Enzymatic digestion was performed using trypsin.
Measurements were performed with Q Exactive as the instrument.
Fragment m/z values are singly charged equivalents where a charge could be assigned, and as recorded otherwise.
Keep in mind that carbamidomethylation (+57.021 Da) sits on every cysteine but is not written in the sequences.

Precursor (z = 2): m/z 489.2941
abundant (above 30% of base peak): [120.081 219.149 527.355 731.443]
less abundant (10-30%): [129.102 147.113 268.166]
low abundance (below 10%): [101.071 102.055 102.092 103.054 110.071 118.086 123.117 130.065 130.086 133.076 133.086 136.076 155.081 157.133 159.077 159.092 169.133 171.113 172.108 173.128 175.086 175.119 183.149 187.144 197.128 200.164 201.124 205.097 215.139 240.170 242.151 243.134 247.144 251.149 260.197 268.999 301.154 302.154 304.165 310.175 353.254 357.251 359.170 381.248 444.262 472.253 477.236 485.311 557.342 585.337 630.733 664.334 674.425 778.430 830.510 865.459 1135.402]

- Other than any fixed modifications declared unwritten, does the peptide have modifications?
  No, none to report.

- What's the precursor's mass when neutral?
  (m/z − 1.00728) × 2 = 976.574 Da.

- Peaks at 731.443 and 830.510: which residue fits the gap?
  Here the gap is 99.067, a match for valine (V) with its residue mass of 99.068.

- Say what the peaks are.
  120.081: immonium F | 129.102: y1-H2O | 130.086: y1-NH3 | 147.113: y1 | 155.081: internal PG | 171.113: internal GL | 205.097: internal GF | 219.149: a2 | 247.144: b2 | 260.197: y2 | 268.166: internal PGL | 304.165: b3 | 359.170: internal GFPG | 381.248: internal PGLL | 527.355: y5 | 674.425: y6 | 731.443: y7 | 830.510: y8

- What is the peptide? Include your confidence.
  FVGFPGLLK (very strong, 99%)

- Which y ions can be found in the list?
  y1, y2, y5, y6, y7 and y8.